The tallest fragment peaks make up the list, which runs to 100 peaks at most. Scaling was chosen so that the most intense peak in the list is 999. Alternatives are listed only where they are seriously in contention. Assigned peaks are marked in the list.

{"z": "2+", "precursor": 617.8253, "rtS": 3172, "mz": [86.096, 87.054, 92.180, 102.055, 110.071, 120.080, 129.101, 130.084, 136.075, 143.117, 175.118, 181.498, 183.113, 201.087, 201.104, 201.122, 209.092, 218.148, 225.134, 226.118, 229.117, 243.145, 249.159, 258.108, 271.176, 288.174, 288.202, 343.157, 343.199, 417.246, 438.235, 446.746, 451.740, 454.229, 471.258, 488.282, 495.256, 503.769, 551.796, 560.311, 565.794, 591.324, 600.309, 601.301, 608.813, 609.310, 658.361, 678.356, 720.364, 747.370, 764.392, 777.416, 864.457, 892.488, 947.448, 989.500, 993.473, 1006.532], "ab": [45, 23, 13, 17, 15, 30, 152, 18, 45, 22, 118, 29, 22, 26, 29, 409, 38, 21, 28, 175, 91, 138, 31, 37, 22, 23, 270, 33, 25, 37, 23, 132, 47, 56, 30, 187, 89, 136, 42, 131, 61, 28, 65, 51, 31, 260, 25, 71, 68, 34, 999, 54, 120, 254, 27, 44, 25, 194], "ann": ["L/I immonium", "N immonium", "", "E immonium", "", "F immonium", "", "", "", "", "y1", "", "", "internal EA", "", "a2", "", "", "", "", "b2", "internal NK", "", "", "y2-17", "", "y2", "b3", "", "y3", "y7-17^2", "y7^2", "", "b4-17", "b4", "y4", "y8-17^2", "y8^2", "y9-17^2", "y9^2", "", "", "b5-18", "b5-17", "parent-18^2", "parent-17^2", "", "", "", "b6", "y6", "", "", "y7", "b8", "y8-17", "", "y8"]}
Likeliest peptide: DLNKFEAEIR - almost certain
Modifications: none | Monoisotopic mass: 1233.6354 Da | Error: +0.6 ppm | Share of listed intensity explained: 77% | Cleavages seen: 8 of 9 | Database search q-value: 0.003 | Source protein: Thylakoid lumenal protein TL20.3, chloroplastic (KIW84_025236, A0A9D4YLC0) | Position in protein: 72-81 | Protein's organism: Pisum sativum | Observed mass: 1233.636 Da | Order taken from the database: F5-E6

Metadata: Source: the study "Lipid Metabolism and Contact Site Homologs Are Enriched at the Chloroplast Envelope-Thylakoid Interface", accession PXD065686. Material from Lathyrus oleraceus was analysed. Sample details: material: chloroplast membrane fraction; extract: sucrose gradient membrane fraction, in-gel tryptic digest. Proteolysis was carried out with trypsin. Mass spectrometer used: Orbitrap Eclipse.